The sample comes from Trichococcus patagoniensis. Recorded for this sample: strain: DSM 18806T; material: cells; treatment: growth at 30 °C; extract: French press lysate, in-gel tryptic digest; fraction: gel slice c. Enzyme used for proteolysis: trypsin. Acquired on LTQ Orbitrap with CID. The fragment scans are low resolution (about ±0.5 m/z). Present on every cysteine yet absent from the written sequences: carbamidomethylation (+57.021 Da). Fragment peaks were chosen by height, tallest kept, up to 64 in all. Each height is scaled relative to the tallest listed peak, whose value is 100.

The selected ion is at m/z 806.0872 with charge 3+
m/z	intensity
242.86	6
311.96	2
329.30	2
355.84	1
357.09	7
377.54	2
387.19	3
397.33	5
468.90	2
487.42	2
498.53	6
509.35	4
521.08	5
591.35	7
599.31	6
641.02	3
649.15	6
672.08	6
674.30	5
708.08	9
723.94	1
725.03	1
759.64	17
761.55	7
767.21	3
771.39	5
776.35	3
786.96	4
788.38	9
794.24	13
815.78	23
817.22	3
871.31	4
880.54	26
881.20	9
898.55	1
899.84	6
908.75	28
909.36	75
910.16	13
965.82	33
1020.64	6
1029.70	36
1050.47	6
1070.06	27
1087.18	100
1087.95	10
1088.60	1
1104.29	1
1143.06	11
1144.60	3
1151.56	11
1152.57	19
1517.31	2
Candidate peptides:
1. IEDQLGELAVYDGLKSFYNLK as its M+1 isotope [90%]
Mods: none
Molecular formula: C111H171N25O35
Monoisotopic mass: 2414.2369 Da
Share of listed intensity explained: 50%
Backbone bonds with an ion: 7 of 20
Protein: Enolase (eno, A0A2T5IN80)
Measured neutral mass: 2415.240 Da (M+1 peak)
Fragment matches:
y7 899.84
y16^2 909.36
y17^2 965.82
y18^2 1029.70
y19^2 1087.18
y20^2 1151.56
b12^2 674.30
y20-H2O^2 1143.06
y15^2 or b8-H2O 880.54